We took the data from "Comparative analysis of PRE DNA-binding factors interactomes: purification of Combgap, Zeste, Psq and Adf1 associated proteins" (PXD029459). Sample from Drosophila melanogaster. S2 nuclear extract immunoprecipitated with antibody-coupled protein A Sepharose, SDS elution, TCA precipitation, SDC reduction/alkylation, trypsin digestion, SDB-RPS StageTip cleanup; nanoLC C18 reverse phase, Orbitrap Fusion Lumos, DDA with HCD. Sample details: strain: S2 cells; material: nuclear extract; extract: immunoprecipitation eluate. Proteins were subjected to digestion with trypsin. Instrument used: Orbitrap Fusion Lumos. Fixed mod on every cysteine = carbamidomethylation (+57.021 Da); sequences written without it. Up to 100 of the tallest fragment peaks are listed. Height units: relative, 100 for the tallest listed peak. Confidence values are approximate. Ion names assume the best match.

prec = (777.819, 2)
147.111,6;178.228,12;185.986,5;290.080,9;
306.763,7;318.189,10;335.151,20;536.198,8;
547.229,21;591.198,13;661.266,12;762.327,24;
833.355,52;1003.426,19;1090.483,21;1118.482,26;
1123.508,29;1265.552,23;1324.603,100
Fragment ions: 335.151 is y2, 547.229 is y4, 661.266 is y5, 762.327 is y6, 833.355 is y7, 1118.482 is y10, 1265.552 is y11, 290.080 is b2
Peptide matches:
1. ECFDGLATNPDCR [99%]
PTMs: only the fixed ones
Formula: C62H95N19O24S2
Monoisotopic mass: 1553.6239 Da
Share of listed intensity explained: 45%
Cleavages seen: 7 of 12
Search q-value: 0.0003
Protein: Delta(3,5)-Delta(2,4)-dienoyl-CoA isomerase, mitochondrial (Dmel\CG9577, Q9W5W8)
Position in protein: 76-88
Species: Drosophila melanogaster
Neutral mass: 1553.623 Da